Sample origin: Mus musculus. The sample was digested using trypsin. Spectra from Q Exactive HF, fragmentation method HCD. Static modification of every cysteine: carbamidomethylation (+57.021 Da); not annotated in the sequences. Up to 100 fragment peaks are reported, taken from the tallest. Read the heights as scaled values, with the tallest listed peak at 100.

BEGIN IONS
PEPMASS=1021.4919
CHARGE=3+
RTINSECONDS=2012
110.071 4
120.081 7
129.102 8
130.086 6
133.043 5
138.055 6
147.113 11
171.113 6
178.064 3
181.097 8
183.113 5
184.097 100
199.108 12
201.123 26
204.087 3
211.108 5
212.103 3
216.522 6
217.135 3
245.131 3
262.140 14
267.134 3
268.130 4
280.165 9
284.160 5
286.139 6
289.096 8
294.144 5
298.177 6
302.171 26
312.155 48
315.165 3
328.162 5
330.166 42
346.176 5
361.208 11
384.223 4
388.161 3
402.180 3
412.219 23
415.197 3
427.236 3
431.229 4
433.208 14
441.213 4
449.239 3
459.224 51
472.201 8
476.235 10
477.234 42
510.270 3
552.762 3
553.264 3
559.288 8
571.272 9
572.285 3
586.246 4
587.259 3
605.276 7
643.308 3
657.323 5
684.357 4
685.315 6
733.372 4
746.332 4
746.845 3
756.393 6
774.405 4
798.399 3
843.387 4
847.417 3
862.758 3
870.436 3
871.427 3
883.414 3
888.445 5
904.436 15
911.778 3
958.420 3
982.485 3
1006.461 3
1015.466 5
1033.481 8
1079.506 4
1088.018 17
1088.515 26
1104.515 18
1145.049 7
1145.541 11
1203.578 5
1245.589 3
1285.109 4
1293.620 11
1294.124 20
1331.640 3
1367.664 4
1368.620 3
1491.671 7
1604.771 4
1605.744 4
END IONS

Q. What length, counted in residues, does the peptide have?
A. 27 residues long.

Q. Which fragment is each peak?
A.
- imm(F), 120.081
- y1-18, 129.102
- y1-17, 130.086
- imm(C(cam)), 133.043
- y1, 147.113
- int. VA, 171.113
- int. PT-18, 181.097
- int. PT, 199.108
- a1, 201.123
- int. NP, 212.103
- y2, 262.140
- int. PST-18, 268.130
- int. PTV-18, 280.165
- int. PST, 286.139
- int. CQ, 289.096
- int. PTV, 298.177
- a2, 302.171
- b2-18, 312.155
- int. TVN, 315.165
- b2, 330.166
- int. TFP, 346.176
- y3, 361.208
- int. ICQ, 402.180
- int. PTVN, 412.219
- a3, 449.239
- b3-18, 459.224
- int. PSTGE, 472.201
- y4, 476.235
- b3, 477.234
- y10^2+, 552.762
- y10^2+ isotope, 553.264
- int. PSTGEV, 571.272
- y5, 605.276
- b5-18, 657.323
- y6, 733.372
- b6-18, 756.393
- b6, 774.405
- y7, 847.417
- b7-18, 870.436
- b7-17, 871.427
- b7, 888.445
- y8, 904.436
- y25^3+, 911.778
- y9-18, 1015.466
- y9, 1033.481
- y20-17^2+, 1079.506
- y20^2+, 1088.018
- y20^2+ isotope, 1088.515
- y10, 1104.515
- y11, 1203.578
- b23-18^2+, 1285.109
- y24^2+, 1293.620
- b23^2+, 1294.124
- y12, 1331.640
- y13, 1491.671
- y14, 1604.771

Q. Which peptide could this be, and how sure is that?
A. K(+100.02)TFPTVNPSTGEVICQVAEGNKEDVDK
Est. probability: 99%
Also possible: none in contention